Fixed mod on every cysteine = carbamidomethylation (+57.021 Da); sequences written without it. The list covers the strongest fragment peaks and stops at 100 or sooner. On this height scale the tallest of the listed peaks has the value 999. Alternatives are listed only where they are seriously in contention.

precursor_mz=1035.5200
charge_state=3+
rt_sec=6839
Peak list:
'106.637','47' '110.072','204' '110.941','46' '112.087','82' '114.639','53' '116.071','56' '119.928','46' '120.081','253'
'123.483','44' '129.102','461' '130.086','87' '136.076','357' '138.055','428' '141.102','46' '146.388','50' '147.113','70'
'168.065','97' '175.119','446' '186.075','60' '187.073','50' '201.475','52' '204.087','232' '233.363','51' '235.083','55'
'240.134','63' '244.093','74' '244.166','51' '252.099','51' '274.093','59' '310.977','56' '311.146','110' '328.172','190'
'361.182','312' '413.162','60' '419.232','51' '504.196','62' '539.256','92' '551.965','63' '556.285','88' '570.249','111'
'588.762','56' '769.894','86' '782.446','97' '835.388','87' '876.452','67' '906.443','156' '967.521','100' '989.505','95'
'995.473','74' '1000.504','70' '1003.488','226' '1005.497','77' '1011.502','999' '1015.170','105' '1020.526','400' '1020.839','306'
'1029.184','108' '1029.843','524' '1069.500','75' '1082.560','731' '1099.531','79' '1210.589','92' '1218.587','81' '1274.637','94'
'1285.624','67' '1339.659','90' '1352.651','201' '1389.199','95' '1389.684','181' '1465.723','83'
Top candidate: NGRVEIIANDQGNRITPSYVAFTPEGER isolated at M+1, tentative; else NGRVEIIANDQ(+0.98)GNRITPSYVAFTPEGER, doubtful; else NGRVEIIANDQGN(+0.98)RITPSYVAFTPEGER, doubtful
Source protein: Endoplasmic reticulum chaperone BiP (HSPA5, P11021) | Protein's organism: Homo sapiens
Interpreted peaks, assuming the first: y18++ = 1011.50 | b10 = 1082.56 | y1 = 175.12 | imm Y = 136.08 | y3 = 361.18 | imm F = 120.08 | y12 = 1352.65 | b3 = 328.17 | y8 = 906.44 | y5-NH3 = 570.25 | b3-NH3 = 311.15 | precursor-H2O+++ = 1029.18 | b9 = 967.52 | b7 = 782.45 | y23++ = 1274.64 | b5-NH3 = 539.26 | b5 = 556.29 | y7 = 835.39 | imm R-NH3 = 112.09 | y9 = 1005.50 | DQ internal = 244.09 | b16++ = 876.45 | PEGE internal = 413.16

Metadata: Material from Homo sapiens was analysed. Experimental condition: material: primary fibroblasts; treatment: interleukin 1-beta; extract: cytoplasmic fraction; method: Q Exactive, data-dependent, label-free. Protease for the digest: trypsin. Peptides were fragmented with HCD.